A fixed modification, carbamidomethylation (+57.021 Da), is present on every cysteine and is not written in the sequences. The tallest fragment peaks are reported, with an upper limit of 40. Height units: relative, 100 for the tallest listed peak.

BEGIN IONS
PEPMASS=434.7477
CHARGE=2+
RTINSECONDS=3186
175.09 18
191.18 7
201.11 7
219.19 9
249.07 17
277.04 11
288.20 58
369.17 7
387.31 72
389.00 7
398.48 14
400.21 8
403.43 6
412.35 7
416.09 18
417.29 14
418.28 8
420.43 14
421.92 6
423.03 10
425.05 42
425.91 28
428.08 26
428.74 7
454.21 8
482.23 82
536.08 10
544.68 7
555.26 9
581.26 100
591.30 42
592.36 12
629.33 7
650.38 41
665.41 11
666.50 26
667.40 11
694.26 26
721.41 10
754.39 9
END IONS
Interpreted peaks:
m/z 175.09: y1+ +R
m/z 288.20: y2+ +L
m/z 387.31: y3+ +V
m/z 629.33: y5+ +EI
m/z 369.17: b3+ +(pyro)-QQE
m/z 482.23: b4+ +I
m/z 581.26: b5+ +V
m/z 694.26: b6+ +L
m/z 454.21: a4+
Proposed peptides:
* (pyro)-QQEIVLR (0.95)
Modifications: cyclisation to pyroglutamate on the N-terminus
Formula: C38H65N11O12
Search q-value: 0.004
Precursor neutral mass: 867.481 Da
Residues the ladder does not order: Q1-Q2

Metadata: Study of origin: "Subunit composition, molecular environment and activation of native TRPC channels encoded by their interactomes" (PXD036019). Organisms in this study: Mus musculus and Rattus norvegicus. Experimental condition: material: brain plasma membrane-enriched fraction; extract: solubilised in ComplexioLyte CL-91. Proteolysis: trypsin. Low-resolution MS/MS; allow 0.5 m/z on fragment masses.